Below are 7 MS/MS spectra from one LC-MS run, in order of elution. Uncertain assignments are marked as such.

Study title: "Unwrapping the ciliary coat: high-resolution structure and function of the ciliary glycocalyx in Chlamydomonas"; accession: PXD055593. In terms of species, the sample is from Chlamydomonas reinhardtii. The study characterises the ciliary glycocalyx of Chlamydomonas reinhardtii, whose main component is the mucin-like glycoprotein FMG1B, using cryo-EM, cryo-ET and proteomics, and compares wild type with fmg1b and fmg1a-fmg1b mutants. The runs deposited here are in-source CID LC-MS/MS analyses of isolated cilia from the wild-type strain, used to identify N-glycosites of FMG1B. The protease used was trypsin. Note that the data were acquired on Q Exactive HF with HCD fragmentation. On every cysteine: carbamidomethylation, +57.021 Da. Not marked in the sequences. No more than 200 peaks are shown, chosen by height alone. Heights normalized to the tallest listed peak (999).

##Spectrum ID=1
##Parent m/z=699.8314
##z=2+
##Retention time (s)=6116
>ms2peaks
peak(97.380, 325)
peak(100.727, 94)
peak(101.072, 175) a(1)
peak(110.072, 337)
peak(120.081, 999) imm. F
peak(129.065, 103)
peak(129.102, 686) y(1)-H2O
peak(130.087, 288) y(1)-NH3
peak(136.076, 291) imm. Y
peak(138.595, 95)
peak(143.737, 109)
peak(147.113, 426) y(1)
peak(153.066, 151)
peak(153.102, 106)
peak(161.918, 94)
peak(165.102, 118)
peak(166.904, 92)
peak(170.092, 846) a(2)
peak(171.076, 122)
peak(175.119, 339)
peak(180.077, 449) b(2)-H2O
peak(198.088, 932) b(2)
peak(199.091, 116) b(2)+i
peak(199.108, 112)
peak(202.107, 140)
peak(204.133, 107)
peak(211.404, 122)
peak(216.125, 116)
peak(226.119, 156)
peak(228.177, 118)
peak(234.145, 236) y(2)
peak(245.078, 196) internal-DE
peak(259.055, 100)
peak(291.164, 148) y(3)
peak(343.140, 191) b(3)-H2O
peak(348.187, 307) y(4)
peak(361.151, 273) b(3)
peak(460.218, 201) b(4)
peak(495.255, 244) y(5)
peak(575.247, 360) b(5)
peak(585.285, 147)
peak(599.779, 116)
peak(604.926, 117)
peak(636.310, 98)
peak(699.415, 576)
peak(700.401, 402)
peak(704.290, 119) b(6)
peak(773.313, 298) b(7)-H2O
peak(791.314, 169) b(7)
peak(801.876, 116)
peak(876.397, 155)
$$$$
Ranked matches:
1) QS(-18.01)YVDESLFGGSK (85%)

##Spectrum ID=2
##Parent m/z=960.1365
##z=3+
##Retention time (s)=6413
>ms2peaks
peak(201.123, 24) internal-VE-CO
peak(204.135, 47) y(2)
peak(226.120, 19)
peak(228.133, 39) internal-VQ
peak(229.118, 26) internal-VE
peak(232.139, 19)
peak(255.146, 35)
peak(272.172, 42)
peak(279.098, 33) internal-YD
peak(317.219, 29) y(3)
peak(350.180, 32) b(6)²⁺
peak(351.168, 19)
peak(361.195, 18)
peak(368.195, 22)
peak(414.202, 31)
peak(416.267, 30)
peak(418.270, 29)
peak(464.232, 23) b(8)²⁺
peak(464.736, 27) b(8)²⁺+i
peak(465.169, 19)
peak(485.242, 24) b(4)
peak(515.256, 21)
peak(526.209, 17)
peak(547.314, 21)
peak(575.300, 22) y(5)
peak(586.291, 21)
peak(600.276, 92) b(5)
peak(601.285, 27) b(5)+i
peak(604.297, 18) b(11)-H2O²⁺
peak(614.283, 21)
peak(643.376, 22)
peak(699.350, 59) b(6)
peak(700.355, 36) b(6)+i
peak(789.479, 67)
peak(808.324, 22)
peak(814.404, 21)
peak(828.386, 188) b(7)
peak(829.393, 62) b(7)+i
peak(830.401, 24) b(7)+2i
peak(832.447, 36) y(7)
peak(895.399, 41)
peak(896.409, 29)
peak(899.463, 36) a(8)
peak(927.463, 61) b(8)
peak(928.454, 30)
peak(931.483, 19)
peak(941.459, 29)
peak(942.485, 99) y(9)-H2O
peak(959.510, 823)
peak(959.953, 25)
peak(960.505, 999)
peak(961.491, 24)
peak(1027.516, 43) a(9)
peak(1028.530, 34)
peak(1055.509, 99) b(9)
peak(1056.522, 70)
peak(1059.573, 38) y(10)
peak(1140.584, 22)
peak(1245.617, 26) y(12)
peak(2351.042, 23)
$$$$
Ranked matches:
1) RAEQDVEVQIGEYDADVGAKEEELGK with an M+1 precursor (90%)

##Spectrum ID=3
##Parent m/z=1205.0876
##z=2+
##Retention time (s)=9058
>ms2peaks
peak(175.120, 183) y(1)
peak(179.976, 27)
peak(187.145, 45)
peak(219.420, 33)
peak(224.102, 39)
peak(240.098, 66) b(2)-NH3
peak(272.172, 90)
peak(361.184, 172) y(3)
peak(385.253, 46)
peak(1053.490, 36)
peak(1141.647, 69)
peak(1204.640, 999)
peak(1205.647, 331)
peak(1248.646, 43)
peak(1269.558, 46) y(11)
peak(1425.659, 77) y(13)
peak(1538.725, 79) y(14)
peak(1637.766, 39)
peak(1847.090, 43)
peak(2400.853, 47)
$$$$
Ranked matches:
1) QQSSGPSVVLGVTCLAFSNDGER with an M+1 precursor (90%)

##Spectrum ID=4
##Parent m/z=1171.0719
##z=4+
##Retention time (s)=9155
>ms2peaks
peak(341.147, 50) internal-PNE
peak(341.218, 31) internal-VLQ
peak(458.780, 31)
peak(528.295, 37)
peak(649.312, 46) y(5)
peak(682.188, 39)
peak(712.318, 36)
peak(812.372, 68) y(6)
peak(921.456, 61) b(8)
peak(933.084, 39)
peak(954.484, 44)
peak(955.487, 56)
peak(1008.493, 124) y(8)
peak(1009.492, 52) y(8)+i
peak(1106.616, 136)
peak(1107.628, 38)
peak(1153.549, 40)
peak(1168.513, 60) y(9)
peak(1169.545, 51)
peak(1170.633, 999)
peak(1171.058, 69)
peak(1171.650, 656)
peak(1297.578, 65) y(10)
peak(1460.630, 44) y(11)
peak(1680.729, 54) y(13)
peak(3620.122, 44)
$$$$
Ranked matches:
1) DSKPNELHPAMPVLQVKPVTADQFNLEGYYECPVYTNMQR with an M+2 precursor (45%)
2) DSKPNELHPAMPVLQVKPVTADQFN(+0.98)LEGYYECPVYTNMQR with an M+1 precursor (10%)
Deamidation and a 13C precursor both add about 1 Da.

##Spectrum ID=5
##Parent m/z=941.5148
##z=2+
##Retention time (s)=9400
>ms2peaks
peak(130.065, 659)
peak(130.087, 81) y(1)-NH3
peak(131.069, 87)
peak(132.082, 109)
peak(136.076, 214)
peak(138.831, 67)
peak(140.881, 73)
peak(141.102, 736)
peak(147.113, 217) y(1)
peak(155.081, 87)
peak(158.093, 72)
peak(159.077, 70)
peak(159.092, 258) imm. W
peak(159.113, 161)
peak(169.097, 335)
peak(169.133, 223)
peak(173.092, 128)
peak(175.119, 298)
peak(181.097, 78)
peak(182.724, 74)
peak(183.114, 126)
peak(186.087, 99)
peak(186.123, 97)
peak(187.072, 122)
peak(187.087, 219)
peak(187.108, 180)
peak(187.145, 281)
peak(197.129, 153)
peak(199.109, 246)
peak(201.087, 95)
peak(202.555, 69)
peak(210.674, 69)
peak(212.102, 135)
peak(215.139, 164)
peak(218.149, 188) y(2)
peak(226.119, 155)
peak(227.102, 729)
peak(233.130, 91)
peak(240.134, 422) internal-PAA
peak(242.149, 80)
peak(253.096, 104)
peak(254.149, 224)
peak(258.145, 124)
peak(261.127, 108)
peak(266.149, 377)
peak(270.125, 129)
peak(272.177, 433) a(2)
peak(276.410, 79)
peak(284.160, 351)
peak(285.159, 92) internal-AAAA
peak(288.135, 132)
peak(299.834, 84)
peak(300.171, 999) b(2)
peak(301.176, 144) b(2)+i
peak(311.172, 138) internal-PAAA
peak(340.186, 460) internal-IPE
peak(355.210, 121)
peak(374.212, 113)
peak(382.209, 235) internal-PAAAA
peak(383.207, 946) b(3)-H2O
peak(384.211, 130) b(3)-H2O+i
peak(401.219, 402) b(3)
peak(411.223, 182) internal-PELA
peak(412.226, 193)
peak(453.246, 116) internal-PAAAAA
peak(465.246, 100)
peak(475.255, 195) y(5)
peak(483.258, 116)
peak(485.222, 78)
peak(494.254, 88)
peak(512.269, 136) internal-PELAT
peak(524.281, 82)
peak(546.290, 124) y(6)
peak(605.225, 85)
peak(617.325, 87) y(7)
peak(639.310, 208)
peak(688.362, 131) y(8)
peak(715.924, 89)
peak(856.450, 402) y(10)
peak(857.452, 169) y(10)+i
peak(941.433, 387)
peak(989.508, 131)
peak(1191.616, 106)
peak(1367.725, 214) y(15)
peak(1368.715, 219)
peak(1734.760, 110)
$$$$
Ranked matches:
1) IWTIPELATPAAAAAADAK with an M+1 precursor (99%)

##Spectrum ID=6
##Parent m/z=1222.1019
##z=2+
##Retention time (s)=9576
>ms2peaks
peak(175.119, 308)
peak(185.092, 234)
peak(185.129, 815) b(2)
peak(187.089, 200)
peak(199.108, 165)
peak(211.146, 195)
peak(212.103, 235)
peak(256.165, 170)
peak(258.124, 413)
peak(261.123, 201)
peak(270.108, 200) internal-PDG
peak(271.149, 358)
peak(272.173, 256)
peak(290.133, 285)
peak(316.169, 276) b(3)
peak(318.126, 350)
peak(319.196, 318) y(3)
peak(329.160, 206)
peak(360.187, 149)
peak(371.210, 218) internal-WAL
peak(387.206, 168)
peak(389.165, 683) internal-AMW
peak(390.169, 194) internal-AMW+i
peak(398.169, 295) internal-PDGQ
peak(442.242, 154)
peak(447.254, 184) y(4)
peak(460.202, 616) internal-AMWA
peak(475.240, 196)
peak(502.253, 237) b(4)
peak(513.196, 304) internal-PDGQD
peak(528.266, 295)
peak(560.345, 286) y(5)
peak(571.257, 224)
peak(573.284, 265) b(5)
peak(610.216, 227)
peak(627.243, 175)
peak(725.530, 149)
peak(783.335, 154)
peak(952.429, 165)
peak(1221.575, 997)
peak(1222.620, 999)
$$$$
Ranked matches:
1) IAMWALPDGQDNPTWADLQTAK with an M+1 precursor (85%)

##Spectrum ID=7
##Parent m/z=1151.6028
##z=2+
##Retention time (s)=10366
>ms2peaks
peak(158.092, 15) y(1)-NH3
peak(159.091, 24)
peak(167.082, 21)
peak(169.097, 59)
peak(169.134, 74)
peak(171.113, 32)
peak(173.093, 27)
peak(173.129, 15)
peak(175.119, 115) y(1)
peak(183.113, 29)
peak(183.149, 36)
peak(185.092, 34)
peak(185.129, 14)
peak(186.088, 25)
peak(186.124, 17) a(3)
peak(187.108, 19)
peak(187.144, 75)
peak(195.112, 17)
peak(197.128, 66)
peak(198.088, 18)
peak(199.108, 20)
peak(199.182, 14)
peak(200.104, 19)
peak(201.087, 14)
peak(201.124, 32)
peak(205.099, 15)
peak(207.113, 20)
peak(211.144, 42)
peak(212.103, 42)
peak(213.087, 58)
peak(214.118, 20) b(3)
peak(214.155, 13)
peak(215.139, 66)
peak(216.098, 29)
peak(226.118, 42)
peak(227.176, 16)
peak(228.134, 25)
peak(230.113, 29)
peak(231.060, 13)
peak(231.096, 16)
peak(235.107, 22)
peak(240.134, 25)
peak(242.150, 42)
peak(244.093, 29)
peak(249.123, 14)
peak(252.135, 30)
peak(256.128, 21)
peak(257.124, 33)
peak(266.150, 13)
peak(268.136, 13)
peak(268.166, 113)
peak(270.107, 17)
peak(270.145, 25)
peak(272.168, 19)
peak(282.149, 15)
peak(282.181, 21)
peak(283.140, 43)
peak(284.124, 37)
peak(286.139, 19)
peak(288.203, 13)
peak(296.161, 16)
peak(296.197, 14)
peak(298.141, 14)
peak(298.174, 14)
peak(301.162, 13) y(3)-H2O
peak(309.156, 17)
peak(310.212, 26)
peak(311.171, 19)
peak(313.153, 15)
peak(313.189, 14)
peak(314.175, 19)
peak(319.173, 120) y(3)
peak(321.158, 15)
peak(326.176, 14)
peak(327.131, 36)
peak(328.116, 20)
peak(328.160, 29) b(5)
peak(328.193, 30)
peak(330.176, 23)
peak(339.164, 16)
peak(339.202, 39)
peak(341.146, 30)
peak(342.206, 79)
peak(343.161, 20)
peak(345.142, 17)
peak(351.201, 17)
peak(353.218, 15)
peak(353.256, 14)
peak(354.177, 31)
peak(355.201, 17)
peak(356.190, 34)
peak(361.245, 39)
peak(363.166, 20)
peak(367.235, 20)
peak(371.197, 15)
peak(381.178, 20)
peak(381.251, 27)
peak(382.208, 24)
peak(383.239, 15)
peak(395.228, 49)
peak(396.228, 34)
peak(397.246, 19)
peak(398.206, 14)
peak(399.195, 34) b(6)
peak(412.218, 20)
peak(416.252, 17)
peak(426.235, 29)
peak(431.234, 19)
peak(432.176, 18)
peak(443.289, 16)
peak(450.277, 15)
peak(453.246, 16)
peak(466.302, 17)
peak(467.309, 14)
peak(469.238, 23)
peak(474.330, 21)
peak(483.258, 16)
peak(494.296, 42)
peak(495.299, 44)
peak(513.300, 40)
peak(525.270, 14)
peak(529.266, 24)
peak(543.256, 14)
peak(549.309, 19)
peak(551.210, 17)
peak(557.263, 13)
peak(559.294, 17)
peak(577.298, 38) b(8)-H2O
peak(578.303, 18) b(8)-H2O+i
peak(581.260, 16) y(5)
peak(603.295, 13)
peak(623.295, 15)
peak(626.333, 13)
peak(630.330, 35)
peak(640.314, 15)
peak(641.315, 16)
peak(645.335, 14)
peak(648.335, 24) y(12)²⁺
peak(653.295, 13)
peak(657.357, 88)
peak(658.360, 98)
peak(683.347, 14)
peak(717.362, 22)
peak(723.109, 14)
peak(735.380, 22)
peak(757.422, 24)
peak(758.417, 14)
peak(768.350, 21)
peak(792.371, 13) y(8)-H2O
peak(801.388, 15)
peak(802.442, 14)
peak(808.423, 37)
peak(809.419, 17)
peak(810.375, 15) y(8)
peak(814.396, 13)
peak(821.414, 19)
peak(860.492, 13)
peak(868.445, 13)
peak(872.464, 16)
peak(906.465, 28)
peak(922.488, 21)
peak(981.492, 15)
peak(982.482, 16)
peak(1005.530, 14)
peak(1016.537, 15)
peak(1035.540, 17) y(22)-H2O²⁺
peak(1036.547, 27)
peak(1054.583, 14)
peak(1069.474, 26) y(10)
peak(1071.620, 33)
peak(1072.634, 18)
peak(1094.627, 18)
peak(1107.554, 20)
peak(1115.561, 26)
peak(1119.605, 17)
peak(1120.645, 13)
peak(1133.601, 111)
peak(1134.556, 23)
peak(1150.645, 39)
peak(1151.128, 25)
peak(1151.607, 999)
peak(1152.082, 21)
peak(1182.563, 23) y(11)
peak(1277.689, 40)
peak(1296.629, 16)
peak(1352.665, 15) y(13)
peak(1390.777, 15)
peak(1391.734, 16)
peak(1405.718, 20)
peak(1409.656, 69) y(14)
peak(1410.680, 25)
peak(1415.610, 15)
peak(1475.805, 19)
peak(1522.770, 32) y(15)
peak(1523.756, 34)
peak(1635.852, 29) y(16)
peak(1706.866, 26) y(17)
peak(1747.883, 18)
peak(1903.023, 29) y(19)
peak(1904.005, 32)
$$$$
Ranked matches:
1) AAAGGAPVALLGGLIMQGATFDGSR with an M+1 precursor (99%)